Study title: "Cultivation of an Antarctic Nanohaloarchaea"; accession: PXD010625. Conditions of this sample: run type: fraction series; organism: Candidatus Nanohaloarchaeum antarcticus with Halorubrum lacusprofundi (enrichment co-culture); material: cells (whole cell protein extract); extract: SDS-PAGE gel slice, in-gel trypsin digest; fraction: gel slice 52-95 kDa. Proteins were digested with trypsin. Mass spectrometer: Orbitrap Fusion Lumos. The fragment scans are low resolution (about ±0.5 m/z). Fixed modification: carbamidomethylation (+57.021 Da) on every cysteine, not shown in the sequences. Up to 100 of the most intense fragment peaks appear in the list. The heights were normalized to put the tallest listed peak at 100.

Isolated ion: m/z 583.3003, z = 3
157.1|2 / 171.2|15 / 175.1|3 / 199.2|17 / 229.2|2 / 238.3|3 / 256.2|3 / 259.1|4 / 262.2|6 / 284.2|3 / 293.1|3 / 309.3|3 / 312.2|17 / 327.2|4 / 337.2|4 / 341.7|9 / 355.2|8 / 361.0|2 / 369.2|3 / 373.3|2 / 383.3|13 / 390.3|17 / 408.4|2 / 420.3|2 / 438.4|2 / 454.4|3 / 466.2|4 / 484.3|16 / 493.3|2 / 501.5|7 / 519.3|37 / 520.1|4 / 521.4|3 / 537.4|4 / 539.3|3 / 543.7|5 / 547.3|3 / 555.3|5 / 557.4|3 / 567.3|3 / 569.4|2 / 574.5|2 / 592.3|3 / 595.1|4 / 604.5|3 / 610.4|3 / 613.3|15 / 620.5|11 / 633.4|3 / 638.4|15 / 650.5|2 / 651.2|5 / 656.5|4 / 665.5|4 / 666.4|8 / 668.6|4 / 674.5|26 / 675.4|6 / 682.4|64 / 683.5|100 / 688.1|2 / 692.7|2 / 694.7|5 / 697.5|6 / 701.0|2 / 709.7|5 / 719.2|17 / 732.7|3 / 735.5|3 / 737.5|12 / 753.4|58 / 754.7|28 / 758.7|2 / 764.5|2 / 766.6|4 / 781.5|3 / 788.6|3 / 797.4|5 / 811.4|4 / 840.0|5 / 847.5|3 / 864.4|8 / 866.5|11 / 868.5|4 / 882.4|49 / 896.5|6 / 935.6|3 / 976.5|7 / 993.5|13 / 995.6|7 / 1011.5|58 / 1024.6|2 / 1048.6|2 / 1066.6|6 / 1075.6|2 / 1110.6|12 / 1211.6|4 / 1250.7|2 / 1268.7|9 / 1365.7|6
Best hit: VVLAPGTVEEAYEQSR
Match confidence: very high, 99%
Close rivals: none in contention
Error: +0.1 ppm
Intensity explained: 67%
Bond coverage: 14 of 15
Measured neutral mass: 1746.879 Da
Peak labels:
683.5 y12 2+
682.4 y5
753.4 y6
1011.5 y8
882.4 y7
519.3 y4
674.5 y12-H2O 2+
312.2 b3
719.2 y13 2+
390.3 y3
199.2 b2
638.4 b7
171.2 a2
383.3 b4
1110.6 y9
737.5 b8
620.5 b7-H2O
866.5 b9
1268.7 y11
341.7 y5 2+
864.4 y7-H2O
995.6 b10
1066.6 b11
1365.7 y12
262.2 y2
1211.6 y10
537.4 b6
520.1 y4 iso1
369.2 b8 2+
175.1 y1
1048.6 b11-H2O